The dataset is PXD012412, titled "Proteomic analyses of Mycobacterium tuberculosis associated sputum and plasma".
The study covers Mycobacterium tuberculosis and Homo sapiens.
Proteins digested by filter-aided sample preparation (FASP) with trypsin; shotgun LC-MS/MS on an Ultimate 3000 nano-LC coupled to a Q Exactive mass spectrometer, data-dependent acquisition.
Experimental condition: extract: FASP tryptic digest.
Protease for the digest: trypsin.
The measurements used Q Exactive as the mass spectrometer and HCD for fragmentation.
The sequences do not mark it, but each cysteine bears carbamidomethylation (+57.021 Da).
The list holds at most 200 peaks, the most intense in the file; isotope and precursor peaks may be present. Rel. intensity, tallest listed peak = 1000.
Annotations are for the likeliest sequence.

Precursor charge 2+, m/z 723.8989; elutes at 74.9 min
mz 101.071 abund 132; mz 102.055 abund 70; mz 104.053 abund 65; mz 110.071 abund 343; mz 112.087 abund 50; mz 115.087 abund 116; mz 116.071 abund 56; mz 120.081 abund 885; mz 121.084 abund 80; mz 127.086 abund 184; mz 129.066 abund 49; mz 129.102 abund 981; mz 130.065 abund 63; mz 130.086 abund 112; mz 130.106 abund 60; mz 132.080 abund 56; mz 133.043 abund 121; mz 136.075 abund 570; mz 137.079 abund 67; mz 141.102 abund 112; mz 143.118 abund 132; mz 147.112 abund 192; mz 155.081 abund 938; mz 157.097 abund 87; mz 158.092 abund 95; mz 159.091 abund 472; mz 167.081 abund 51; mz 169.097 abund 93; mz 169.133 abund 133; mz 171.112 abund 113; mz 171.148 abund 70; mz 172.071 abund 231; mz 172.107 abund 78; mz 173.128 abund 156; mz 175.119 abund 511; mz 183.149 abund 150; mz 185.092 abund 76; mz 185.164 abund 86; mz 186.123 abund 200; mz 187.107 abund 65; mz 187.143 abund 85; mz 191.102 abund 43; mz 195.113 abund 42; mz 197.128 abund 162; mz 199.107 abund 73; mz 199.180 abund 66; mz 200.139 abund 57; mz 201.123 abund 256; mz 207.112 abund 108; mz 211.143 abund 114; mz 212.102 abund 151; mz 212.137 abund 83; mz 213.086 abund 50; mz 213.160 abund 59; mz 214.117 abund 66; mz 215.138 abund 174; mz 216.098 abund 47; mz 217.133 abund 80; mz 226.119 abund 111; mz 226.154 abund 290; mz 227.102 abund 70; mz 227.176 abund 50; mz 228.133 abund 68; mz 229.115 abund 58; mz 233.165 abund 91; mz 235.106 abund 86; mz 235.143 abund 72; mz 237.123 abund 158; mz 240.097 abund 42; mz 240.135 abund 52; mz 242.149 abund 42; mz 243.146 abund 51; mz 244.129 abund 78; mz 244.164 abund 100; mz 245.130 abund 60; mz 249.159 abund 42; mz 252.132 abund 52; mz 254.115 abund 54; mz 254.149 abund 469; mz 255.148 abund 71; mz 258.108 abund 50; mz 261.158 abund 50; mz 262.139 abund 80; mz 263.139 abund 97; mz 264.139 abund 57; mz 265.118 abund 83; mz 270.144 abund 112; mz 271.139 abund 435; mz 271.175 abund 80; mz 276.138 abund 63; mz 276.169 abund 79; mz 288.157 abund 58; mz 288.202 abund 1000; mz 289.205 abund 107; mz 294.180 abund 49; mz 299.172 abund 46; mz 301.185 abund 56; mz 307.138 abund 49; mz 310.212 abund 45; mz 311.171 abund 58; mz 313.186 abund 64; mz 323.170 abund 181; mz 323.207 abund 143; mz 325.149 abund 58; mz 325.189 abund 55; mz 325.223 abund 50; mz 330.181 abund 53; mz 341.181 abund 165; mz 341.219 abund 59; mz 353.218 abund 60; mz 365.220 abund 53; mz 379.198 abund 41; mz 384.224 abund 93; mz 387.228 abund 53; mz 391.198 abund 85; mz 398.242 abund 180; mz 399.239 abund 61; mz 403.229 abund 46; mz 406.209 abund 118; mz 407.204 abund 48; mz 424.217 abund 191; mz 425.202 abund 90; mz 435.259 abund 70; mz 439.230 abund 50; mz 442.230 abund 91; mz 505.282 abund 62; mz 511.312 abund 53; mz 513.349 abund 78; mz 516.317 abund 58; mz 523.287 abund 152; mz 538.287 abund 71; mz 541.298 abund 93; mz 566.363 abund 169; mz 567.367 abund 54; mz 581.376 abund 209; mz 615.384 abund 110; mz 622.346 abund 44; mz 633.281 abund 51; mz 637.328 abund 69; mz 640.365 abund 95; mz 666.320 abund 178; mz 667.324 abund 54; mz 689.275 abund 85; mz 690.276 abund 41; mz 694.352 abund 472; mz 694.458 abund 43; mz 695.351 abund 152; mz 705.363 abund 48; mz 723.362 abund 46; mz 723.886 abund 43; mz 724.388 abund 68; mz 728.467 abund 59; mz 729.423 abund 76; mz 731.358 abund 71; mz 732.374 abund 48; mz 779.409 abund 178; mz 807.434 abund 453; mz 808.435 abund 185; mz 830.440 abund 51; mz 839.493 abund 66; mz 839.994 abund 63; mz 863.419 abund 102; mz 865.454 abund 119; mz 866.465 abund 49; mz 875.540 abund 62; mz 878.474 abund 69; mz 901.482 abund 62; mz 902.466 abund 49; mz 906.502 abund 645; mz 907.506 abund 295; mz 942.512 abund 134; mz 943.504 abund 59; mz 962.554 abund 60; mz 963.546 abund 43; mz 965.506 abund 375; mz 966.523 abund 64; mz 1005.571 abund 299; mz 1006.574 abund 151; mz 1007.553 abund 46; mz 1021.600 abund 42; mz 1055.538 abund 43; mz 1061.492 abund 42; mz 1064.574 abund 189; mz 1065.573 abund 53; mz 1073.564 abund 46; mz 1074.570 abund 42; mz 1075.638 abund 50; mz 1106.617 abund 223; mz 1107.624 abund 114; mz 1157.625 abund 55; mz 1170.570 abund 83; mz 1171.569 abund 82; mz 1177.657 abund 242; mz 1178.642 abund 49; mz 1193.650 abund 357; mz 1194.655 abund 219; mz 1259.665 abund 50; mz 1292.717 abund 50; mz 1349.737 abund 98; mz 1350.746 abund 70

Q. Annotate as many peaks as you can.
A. 175.119: y1 +R; 288.202: y2 +L; 403.229: y3 +D; 637.328: y5 +AY; 694.352: y6 +G; 807.434: y7 +L; 906.502: y8 +V; 1005.571: y9 +V; 1106.617: y10 +T; 1193.650: y11 +S; 1292.717: y12 +V; 1349.737: y13 +G; 155.081: b2 +PG; 254.149: b3 +V; 341.181: b4 +S; 442.230: b5 +T; 541.298: b6 +V; 640.365: b7 +V; 158.092: y1-NH3; 271.175: y2-NH3; 323.170: b4-H2O; 424.217: b5-H2O; 523.287: b6-H2O; 127.086: a2; 226.154: a3; 313.186: a4; 226.119: int. GVS-H2O; 242.149: int. LGA; 244.129: int. GVS; 270.144: int. VST-H2O; 288.157: int. VST; 341.219: int. VLGA; 112.087: R-NH3 immonium; 136.075: Y immonium; 137.079: Y immonium+i; 289.205: y2+i; 695.351: y6+i; 808.435: y7+i; 907.506: y8+i; 1006.574: y9+i; 1107.624: y10+i; 1194.655: y11+i; 1350.746: y13+i

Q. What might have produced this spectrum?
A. PGVSTVVLGAYDLR, 99%

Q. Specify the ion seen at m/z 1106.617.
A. Ion: y10. m/z: 1106.617. Corresponds to the last 10 residues (TVVLGAYDLR), charge 1+.

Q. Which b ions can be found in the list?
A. b2, b3, b4, b5, b6 and b7.

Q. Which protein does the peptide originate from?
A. Azurocidin (AZU1, P20160, Homo sapiens), residues 74 to 87.